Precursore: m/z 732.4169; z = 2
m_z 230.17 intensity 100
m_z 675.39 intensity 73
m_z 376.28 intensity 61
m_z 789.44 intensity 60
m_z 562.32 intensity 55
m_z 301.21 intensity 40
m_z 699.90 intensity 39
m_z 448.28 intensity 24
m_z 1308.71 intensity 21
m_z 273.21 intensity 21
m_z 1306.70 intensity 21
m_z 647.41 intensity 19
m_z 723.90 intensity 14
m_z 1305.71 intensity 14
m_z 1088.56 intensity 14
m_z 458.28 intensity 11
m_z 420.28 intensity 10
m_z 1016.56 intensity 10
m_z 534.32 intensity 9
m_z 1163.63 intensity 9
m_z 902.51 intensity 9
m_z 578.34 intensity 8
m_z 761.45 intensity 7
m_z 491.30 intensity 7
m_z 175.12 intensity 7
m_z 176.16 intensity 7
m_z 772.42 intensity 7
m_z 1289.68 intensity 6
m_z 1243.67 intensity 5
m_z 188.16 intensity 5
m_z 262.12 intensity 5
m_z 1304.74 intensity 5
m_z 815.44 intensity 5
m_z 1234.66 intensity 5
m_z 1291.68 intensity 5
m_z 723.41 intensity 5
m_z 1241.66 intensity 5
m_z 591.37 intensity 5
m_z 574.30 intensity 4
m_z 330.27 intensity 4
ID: [+229.1629]-AFNINPSDK[+229.1629]
Confidence in the match: 99%
Matched intensity: 64% | Bonds covered: 7 of 8 | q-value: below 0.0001 | Protein match: Lysosome-associated membrane glycoprotein 1 (Lamp1, P14562) | Organism: Rattus norvegicus | Observed mass: 1462.819 Da | Residues the ladder does not order: I4-N5
Explained peaks:
m/z 376.28: y1
m/z 491.30: y2
m/z 578.34: y3
m/z 902.51: y6
m/z 1016.56: y7
m/z 1163.63: y8
m/z 301.21: b1
m/z 448.28: b2
m/z 562.32: b3
m/z 789.44: b5
m/z 1088.56: b8
m/z 772.42: b5-NH3
m/z 273.21: a1
m/z 420.28: a2
m/z 534.32: a3
m/z 761.45: a5
m/z 723.41: precursor-H2O++
m/z 723.90: precursor-NH3++
m/z 262.12: internal FN
m/z 230.17: cleaved tag

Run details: This sample is of Rattus norvegicus origin. Sample conditions: strain: INS-1E; material: cell lysate; medium: Krebs-Ringer bicarbonate HEPES buffer; multiplexed conditions: high glucose 16.7 mM and low glucose 2.5 mM at 5, 30 and 60 min. The proteins were cleaved with trypsin. These spectra were measured on LTQ Orbitrap Elite.